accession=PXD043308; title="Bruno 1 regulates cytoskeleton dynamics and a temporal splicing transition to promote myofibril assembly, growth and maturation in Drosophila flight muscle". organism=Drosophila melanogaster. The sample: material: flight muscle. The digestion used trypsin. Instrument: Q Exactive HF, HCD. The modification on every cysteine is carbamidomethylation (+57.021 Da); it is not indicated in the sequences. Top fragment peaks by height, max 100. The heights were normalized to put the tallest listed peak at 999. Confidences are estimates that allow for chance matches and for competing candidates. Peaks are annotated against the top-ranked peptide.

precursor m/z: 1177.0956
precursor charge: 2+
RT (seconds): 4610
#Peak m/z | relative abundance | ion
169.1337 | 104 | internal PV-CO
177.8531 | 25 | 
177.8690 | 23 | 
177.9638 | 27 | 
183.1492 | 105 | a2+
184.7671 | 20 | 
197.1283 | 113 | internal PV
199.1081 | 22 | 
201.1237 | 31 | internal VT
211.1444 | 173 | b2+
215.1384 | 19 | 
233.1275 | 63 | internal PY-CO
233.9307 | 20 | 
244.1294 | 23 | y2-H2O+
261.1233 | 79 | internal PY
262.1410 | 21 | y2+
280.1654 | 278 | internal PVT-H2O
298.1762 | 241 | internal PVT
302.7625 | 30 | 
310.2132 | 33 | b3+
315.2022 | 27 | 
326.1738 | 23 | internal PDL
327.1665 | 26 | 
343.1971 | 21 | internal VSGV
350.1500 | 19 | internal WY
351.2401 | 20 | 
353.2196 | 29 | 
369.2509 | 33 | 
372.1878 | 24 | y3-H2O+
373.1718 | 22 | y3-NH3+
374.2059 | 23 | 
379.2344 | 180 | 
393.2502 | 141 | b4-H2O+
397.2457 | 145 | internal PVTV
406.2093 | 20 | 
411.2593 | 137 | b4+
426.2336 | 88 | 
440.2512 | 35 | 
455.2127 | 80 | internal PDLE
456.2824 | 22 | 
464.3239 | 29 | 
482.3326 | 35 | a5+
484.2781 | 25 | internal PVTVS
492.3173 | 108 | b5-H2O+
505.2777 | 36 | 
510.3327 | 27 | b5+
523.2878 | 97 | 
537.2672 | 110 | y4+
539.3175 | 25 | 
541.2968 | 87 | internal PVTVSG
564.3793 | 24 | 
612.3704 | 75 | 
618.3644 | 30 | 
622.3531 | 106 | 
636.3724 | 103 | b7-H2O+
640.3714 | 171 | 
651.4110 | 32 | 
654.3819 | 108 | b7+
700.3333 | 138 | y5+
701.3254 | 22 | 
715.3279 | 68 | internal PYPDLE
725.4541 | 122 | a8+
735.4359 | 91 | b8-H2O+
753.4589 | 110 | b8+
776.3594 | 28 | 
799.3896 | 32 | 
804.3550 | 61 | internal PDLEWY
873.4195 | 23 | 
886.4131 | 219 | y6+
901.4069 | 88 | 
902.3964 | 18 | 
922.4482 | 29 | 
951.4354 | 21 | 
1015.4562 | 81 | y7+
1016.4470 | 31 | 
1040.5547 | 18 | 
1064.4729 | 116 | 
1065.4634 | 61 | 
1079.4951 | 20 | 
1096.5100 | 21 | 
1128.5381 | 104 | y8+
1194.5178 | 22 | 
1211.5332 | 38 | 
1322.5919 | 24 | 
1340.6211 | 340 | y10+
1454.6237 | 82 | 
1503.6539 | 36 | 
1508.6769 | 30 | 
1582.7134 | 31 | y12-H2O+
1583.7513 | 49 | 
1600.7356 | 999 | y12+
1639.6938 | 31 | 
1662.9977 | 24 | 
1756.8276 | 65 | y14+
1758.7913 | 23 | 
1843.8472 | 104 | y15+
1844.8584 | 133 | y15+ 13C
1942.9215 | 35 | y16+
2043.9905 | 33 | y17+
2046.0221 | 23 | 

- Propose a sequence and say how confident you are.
  IPVTVSGVPYPDLEWYFQDK
Conf.: near certain, 99%

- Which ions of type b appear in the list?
  b2, b3, b4, b5, b7 and b8.